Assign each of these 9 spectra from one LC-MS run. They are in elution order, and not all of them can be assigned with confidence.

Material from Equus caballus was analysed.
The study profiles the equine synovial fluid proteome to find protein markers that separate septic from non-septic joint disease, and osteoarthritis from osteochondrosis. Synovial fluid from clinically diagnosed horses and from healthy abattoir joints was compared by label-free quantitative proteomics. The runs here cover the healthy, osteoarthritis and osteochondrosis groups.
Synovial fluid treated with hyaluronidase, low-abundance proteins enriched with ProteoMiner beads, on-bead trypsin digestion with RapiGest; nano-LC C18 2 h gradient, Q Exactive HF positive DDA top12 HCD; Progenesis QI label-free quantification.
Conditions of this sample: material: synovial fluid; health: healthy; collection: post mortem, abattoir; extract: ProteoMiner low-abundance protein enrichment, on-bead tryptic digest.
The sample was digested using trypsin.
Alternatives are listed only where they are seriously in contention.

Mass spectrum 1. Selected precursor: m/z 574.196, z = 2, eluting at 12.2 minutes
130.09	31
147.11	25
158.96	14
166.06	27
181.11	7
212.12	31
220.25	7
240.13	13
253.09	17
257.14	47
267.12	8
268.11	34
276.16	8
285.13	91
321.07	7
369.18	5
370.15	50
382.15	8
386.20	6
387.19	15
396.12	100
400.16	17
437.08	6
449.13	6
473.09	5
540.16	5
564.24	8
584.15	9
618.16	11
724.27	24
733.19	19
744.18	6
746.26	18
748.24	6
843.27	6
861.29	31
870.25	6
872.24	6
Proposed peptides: {"FHDC(+57.02)C(+57.02)QEK, carrying an aluminium ion in place of three protons (+23.958 Da) at an undetermined site": "90%"}
Ion assignments:
130.09	31	y1-NH3+
147.11	25	y1+
158.96	14	unassigned
166.06	27	unassigned
181.11	7	unassigned
212.12	31	unassigned
220.25	7	unassigned
240.13	13	unassigned
253.09	17	unassigned
257.14	47	a2+
267.12	8	b2-H2O+
268.11	34	unassigned
276.16	8	y2+
285.13	91	b2+
321.07	7	internal C(+57.02)C(+57.02)
369.18	5	unassigned
370.15	50	unassigned
382.15	8	unassigned
386.20	6	y3-H2O+
387.19	15	y3-NH3+
396.12	100	a3+
400.16	17	unassigned
437.08	6	internal HD(+23.96)C(+57.02)
449.13	6	internal C(+57.02)C(+57.02)Q
473.09	5	unassigned
540.16	5	unassigned
564.24	8	y4+
584.15	9	b4+
618.16	11	unassigned
724.27	24	y5+
733.19	19	unassigned
744.18	6	b5+
746.26	18	unassigned
748.24	6	unassigned
843.27	6	unassigned
861.29	31	unassigned
870.25	6	unassigned
872.24	6	b6+

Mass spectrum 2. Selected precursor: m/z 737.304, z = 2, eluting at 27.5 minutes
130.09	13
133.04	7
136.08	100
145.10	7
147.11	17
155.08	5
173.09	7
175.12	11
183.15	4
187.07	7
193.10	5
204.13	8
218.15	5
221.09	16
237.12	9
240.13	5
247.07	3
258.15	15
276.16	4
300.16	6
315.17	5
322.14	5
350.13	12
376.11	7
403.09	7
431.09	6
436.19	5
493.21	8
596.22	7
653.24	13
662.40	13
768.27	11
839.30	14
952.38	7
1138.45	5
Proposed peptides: {"ATYGELAD(+57.02)C(+57.02)C(+57.02)EK": "60%", "ATYGELADC(+57.02)C(+57.02)E(+57.02)K": "15%"}
Too few site-determining ions to place the modification firmly.
Ion assignments (best match):
130.09	13	y1-NH3+
133.04	7	Imm-C(cam)
136.08	100	Imm-Y
145.10	7	a2+
147.11	17	y1+
155.08	5	b2-H2O+
173.09	7	b2+
175.12	11	unassigned
183.15	4	unassigned
187.07	7	internal GE
193.10	5	internal YG-CO
204.13	8	unassigned
218.15	5	unassigned
221.09	16	internal YG
237.12	9	unassigned
240.13	5	unassigned
247.07	3	unassigned
258.15	15	y2-H2O+
276.16	4	y2+
300.16	6	internal GEL
315.17	5	unassigned
322.14	5	internal TYG
350.13	12	internal YGE
376.11	7	unassigned
403.09	7	unassigned
431.09	6	unassigned
436.19	5	y3+
493.21	8	unassigned
596.22	7	y4+
653.24	13	unassigned
662.40	13	unassigned
768.27	11	y5+
839.30	14	y6+
952.38	7	y7+
1138.45	5	y9+

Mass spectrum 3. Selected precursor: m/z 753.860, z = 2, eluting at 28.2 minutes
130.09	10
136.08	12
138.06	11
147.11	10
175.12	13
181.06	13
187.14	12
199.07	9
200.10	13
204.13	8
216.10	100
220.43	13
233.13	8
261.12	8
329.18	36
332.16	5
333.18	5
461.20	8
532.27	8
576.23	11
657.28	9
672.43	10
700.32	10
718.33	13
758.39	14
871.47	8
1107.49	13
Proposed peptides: {"SQLAPYAEDAQE(+57.02)K": "70%"}
Ion assignments:
130.09	10	y1-NH3+
136.08	12	Imm-Y
138.06	11	unassigned
147.11	10	y1+
175.12	13	unassigned
181.06	13	unassigned
187.14	12	unassigned
199.07	9	b2-NH3+
200.10	13	internal AQ
204.13	8	unassigned
216.10	100	b2+
220.43	13	unassigned
233.13	8	internal PY-CO
261.12	8	internal PY
329.18	36	b3+
332.16	5	internal APY
333.18	5	y2+
461.20	8	internal PYAE
532.27	8	y4+
576.23	11	internal PYAED
657.28	9	unassigned
672.43	10	unassigned
700.32	10	unassigned
718.33	13	unassigned
758.39	14	unassigned
871.47	8	unassigned
1107.49	13	y9+

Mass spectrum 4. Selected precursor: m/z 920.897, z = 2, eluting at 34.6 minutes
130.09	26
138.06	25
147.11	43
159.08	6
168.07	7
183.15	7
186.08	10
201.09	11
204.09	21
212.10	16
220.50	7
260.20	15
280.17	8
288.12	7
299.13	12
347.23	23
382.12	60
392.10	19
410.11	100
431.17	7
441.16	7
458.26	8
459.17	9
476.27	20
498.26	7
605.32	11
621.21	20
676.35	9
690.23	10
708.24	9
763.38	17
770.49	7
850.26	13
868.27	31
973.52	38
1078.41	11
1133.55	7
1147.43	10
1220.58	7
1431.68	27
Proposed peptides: {"C(+39.99)EHPNSC(+57.02)PLSAEESIK": "70%"}
Ion assignments:
130.09	26	y1-NH3+
138.06	25	unassigned
147.11	43	y1+
159.08	6	internal SA
168.07	7	unassigned
183.15	7	unassigned
186.08	10	unassigned
201.09	11	internal AE
204.09	21	unassigned
212.10	16	internal PN
220.50	7	unassigned
260.20	15	y2+
280.17	8	unassigned
288.12	7	internal SAE
299.13	12	internal PNS
347.23	23	y3+
382.12	60	a3+
392.10	19	b3-H2O+
410.11	100	b3+
431.17	7	unassigned
441.16	7	unassigned
458.26	8	y4-H2O+
459.17	9	internal PNSC(+57.02)
476.27	20	y4+
498.26	7	internal PLSAE
605.32	11	y5+
621.21	20	b5+
676.35	9	y6+
690.23	10	b6-H2O+
708.24	9	b6+
763.38	17	y7+
770.49	7	unassigned
850.26	13	b7-H2O+
868.27	31	b7+
973.52	38	y9+
1078.41	11	b9+
1133.55	7	y10+
1147.43	10	b10-H2O+
1220.58	7	y11+
1431.68	27	y13+

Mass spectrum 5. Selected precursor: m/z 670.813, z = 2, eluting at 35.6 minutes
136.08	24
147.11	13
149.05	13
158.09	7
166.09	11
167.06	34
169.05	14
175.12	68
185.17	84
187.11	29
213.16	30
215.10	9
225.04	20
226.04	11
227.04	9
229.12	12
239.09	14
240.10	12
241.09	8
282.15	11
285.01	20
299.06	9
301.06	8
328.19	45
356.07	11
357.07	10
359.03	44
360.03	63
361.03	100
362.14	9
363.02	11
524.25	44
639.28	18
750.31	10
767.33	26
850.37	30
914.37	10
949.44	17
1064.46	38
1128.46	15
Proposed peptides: {"VLDVM(+15.99)QDSFDR": "99%"}
Ion assignments:
136.08	24	unassigned
147.11	13	unassigned
149.05	13	unassigned
158.09	7	y1-NH3+
166.09	11	unassigned
167.06	34	unassigned
169.05	14	unassigned
175.12	68	y1+
185.17	84	a2+
187.11	29	unassigned
213.16	30	b2+
215.10	9	unassigned
225.04	20	unassigned
226.04	11	unassigned
227.04	9	unassigned
229.12	12	unassigned
239.09	14	unassigned
240.10	12	unassigned
241.09	8	unassigned
282.15	11	unassigned
285.01	20	unassigned
299.06	9	unassigned
301.06	8	unassigned
328.19	45	b3+
356.07	11	unassigned
357.07	10	unassigned
359.03	44	unassigned
360.03	63	unassigned
361.03	100	unassigned
362.14	9	internal DVM(+15.99)
363.02	11	unassigned
524.25	44	y4+
639.28	18	y5+
750.31	10	y6-NH3+
767.33	26	y6+
850.37	30	y7-CH4SO+
914.37	10	y7+
949.44	17	y8-CH4SO+
1064.46	38	y9-CH4SO+
1128.46	15	y9+

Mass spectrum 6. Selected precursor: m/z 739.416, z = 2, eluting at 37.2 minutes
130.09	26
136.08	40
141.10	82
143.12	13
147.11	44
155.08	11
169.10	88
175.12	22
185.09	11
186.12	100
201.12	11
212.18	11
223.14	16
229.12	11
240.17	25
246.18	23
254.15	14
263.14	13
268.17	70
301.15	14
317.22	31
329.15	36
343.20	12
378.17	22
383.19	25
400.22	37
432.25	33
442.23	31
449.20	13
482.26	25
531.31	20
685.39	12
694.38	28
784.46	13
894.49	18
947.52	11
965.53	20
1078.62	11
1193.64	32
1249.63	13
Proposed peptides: {"(+57.02)-VKDLATVYVDAVK": "70%"}
Ion assignments:
130.09	26	y1-NH3+
136.08	40	Imm-Y
141.10	82	unassigned
143.12	13	unassigned
147.11	44	y1+
155.08	11	unassigned
169.10	88	unassigned
175.12	22	unassigned
185.09	11	unassigned
186.12	100	unassigned
201.12	11	internal TV
212.18	11	unassigned
223.14	16	unassigned
229.12	11	internal DL
240.17	25	unassigned
246.18	23	y2+
254.15	14	unassigned
263.14	13	internal VY
268.17	70	b2-NH3+
301.15	14	unassigned
317.22	31	y3+
329.15	36	unassigned
343.20	12	b6++
378.17	22	internal YVD
383.19	25	b3-NH3+
400.22	37	b3+
432.25	33	y4+
442.23	31	unassigned
449.20	13	internal YVDA
482.26	25	unassigned
531.31	20	y5+
685.39	12	b6+
694.38	28	y6+
784.46	13	b7+
894.49	18	y8+
947.52	11	b8+
965.53	20	y9+
1078.62	11	y10+
1193.64	32	y11+
1249.63	13	unassigned

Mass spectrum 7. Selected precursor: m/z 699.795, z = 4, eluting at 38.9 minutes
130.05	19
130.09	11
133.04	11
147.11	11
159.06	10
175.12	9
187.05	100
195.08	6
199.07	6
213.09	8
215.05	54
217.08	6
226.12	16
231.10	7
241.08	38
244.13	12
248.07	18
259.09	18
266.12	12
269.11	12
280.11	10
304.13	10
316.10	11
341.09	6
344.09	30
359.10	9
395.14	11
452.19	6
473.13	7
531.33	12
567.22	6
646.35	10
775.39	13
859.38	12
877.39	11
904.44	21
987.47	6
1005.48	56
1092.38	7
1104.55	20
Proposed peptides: {"C(+39.99)AEESC(+57.02)FMHQADDKVTEEDRLDK": "40%"}
Ion assignments:
130.05	19	unassigned
130.09	11	y1-NH3+
133.04	11	Imm-C(cam)
147.11	11	y1+
159.06	10	unassigned
175.12	9	unassigned
187.05	100	a2+
195.08	6	unassigned
199.07	6	internal ES-H2O
213.09	8	internal TE-H2O
215.05	54	b2+
217.08	6	internal ES
226.12	16	unassigned
231.10	7	internal TE
241.08	38	internal EE-H2O
244.13	12	y2-H2O+
248.07	18	internal SC(+57.02)
259.09	18	internal EE
266.12	12	internal HQ
269.11	12	internal MH
280.11	10	unassigned
304.13	10	unassigned
316.10	11	a3+
341.09	6	unassigned
344.09	30	b3+
359.10	9	unassigned
395.14	11	internal SC(+57.02)F
452.19	6	internal HQAD
473.13	7	b4+
531.33	12	y4+
567.22	6	unassigned
646.35	10	y5+
775.39	13	y6+
859.38	12	unassigned
877.39	11	unassigned
904.44	21	y7+
987.47	6	y8-H2O+
1005.48	56	y8+
1092.38	7	unassigned
1104.55	20	y9+

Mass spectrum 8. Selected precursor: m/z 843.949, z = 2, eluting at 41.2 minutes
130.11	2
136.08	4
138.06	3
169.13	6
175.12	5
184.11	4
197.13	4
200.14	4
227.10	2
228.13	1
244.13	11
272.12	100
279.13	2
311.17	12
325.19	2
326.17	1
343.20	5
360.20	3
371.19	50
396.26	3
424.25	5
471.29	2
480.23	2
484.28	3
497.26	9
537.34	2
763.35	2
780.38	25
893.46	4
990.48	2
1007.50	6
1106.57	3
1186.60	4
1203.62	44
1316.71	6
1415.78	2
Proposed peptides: {"(+57.02)-VDVLPVNLPGEHGQR": "70%"}
Ion assignments:
130.11	2	unassigned
136.08	4	unassigned
138.06	3	unassigned
169.13	6	internal PV-CO
175.12	5	y1+
184.11	4	unassigned
197.13	4	internal PV
200.14	4	internal NL-CO
227.10	2	unassigned
228.13	1	internal NL
244.13	11	a2+
272.12	100	b2+
279.13	2	unassigned
311.17	12	internal PVN
325.19	2	internal NLP
326.17	1	unassigned
343.20	5	a3+
360.20	3	y3+
371.19	50	b3+
396.26	3	unassigned
424.25	5	internal LPVN
471.29	2	unassigned
480.23	2	y4-NH3+
484.28	3	b4+
497.26	9	y4+
537.34	2	unassigned
763.35	2	y7-NH3+
780.38	25	y7+
893.46	4	y8+
990.48	2	y9-NH3+
1007.50	6	y9+
1106.57	3	y10+
1186.60	4	y11-NH3+
1203.62	44	y11+
1316.71	6	y12+
1415.78	2	y13+

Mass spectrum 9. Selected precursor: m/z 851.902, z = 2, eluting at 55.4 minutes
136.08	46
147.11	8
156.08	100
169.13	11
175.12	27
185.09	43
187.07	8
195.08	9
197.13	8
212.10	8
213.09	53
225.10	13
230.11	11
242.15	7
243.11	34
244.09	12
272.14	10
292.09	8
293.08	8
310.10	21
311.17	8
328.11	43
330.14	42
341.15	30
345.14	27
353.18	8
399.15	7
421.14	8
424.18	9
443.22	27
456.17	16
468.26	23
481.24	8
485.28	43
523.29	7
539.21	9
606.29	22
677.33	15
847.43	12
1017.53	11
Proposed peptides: {"DPDQTEGLGLAYLSSH": "99%"}
Ion assignments:
136.08	46	Imm-Y
147.11	8	unassigned
156.08	100	y1+
169.13	11	unassigned
175.12	27	unassigned
185.09	43	a2+
187.07	8	internal EG
195.08	9	b2-H2O+
197.13	8	unassigned
212.10	8	internal QT-H2O
213.09	53	b2+
225.10	13	y2-H2O+
230.11	11	internal QT
242.15	7	internal GLA
243.11	34	y2+
244.09	12	internal DQ
272.14	10	unassigned
292.09	8	unassigned
293.08	8	unassigned
310.10	21	b3-H2O+
311.17	8	unassigned
328.11	43	b3+
330.14	42	y3+
341.15	30	internal PDQ
345.14	27	internal DQT
353.18	8	unassigned
399.15	7	unassigned
421.14	8	unassigned
424.18	9	unassigned
443.22	27	y4+
456.17	16	b4+
468.26	23	unassigned
481.24	8	unassigned
485.28	43	unassigned
523.29	7	unassigned
539.21	9	b5-H2O+
606.29	22	y5+
677.33	15	y6+
847.43	12	y8+
1017.53	11	y10+